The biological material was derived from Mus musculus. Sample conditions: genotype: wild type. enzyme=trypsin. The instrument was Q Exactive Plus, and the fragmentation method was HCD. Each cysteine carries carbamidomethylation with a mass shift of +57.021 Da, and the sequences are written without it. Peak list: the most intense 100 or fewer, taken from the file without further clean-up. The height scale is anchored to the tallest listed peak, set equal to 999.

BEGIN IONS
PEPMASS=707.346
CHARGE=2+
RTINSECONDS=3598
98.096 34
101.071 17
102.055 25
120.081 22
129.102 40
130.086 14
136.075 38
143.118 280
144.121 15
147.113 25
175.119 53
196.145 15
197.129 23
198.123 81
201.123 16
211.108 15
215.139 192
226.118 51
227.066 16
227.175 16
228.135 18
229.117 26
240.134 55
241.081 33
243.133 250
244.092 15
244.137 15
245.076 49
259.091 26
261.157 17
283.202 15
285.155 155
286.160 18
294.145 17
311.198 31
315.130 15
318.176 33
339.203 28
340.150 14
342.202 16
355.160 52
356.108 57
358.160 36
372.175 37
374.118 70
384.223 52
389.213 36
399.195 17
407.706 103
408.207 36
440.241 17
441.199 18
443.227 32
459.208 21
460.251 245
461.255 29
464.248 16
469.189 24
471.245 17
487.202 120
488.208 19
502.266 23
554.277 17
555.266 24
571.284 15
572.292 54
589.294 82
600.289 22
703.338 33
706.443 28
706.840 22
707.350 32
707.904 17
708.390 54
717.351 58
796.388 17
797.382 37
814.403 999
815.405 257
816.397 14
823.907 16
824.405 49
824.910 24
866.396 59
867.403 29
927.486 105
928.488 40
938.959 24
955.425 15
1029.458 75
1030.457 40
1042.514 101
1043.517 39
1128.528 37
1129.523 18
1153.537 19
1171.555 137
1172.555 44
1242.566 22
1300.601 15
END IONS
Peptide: LEEDLPQEPTSR
Confidence: very strong, 99%
Molecular formula: C59H96N16O24 | Calculated mass: 1412.6783 Da | Share of listed intensity explained: 69% | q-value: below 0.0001 | Source protein: Alpha-adducin (Add1, Q9QYC0) | Location: 618-629 | Organism: Mus musculus | Neutral mass: 1412.677 Da
Fragment matches: y1+ = 175.119 | y4+ = 460.251 | y5+ = 589.294 | y6+ = 717.351 | y7+ = 814.403 | y7++ = 407.706 | y8+ = 927.486 | y8++ = 464.248 | y9+ = 1042.514 | y10+ = 1171.555 | y11+ = 1300.601 | b2+ = 243.133 | b3+ = 372.175 | b4+ = 487.202 | b5+ = 600.289 | y4-NH3+ = 443.227 | y5-H2O+ = 571.284 | y7-H2O+ = 796.388 | y7-NH3+ = 797.382 | y7-NH3++ = 399.195 | y10-H2O+ = 1153.537 | b4-H2O+ = 469.189 | a2+ = 215.139 | a4+ = 459.208 | a5+ = 572.292 | precursor++ = 707.350 | int(PQ-CO) = 198.123 | int(DL-CO) = 201.123 | int(PQ) = 226.118 | int(ED-H2O) = 227.066 | int(DL) = 229.117 | int(EE-H2O) = 241.081 | int(ED) = 245.076 | int(EE) = 259.091 | int(LPQ) = 339.203 | int(EDL-H2O) = 340.150 | int(PQE) = 355.160 | int(EED-H2O) = 356.108 | int(EDL) = 358.160 | int(EED) = 374.118 | Imm-Q = 101.071 | Imm-E = 102.055 | b2+ M+1 = 244.137 | y7++ M+1 = 408.207 | y4+ M+1 = 461.255 | b4+ M+1 = 488.208 | y7+ M+1 = 815.405 | y8+ M+1 = 928.488 | y9+ M+1 = 1043.517 | y10+ M+1 = 1172.555